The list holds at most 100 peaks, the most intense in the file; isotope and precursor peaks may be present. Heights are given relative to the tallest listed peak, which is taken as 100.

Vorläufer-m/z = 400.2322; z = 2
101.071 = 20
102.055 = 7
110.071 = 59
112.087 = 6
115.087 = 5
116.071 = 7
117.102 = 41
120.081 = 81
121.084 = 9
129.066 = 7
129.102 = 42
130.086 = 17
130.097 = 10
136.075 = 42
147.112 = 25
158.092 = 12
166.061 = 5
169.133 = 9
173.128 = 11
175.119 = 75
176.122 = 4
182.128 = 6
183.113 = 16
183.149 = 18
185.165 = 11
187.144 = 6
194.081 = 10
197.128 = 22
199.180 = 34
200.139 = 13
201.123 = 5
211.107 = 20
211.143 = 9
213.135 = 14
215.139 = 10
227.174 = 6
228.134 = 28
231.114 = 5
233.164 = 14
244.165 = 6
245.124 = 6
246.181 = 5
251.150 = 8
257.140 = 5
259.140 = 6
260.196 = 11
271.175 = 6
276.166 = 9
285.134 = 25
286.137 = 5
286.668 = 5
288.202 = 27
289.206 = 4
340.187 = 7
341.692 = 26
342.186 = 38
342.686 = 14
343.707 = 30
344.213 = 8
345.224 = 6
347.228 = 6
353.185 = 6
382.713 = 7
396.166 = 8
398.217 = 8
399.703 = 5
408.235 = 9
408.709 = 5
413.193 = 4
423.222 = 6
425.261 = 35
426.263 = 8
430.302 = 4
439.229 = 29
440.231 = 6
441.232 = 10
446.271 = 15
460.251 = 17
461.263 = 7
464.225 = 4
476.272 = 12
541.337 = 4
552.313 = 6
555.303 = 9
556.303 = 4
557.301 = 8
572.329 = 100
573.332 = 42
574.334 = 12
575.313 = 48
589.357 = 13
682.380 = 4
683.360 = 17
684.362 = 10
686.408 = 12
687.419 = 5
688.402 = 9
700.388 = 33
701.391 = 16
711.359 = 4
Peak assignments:
m/z 572.329: y4
m/z 120.081: imm. F
m/z 175.119: y1
m/z 110.071: imm. H
m/z 573.332: y4 M+1
m/z 425.261: y3
m/z 228.134: b3
m/z 288.202: y2
m/z 101.071: a2
m/z 200.139: a3
m/z 158.092: y1-NH3
m/z 574.334: y4 M+2
m/z 408.235: y3-NH3
m/z 121.084: imm. F M+1
m/z 555.303: y4-NH3
m/z 398.217: internal FHI
m/z 426.263: y3 M+1
m/z 129.066: b2
m/z 112.087: imm. R-NH3
m/z 271.175: y2-NH3
m/z 286.668: y4^2
m/z 556.303: y4-NH3 M+1
m/z 289.206: y2 M+1
m/z 176.122: y1 M+1
Peptide: GAVFHIR, tentative; else GAVHFIR, speculative

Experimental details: Sample source (organism): Drosophila melanogaster. The peptides result from digestion with trypsin. MS/MS on Q Exactive, fragmentation by HCD.